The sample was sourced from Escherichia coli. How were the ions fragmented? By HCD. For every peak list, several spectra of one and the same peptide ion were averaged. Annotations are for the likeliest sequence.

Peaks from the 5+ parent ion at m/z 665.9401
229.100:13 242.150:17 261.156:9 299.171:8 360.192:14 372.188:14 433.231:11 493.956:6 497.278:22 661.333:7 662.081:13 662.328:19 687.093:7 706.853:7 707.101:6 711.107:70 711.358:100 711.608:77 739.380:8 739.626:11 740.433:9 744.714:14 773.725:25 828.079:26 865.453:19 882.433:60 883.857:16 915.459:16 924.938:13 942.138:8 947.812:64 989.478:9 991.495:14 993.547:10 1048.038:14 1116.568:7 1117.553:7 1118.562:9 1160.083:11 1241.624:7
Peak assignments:
865.45  y7+
433.23  y7++
993.55  y8+
497.28  y8++
991.50  y17++
661.33  y17+++
1048.04  y18++
1116.57  y19++
744.71  y19+++
1160.08  y20++
773.73  y20+++
1241.62  y21++
828.08  y21+++
882.43  y22+++
915.46  y23+++
947.81  y24+++
372.19  b4+
242.15  internal QI
299.17  internal GQI
360.19  internal PVY
First choice: SVGQIPVYYSHLNTGRPYNADKPNKYTSR
Confidence in the match: 0.90
Close rivals: -
Matched intensity: 48% | Bond coverage: 11 of 28 | Source protein: Periplasmic beta-glucosidase (bglX, P33363) | Position in protein: 602-630 | Taxon: Escherichia coli | Order taken from the database: S1-Q4, N13-D21, P23-R29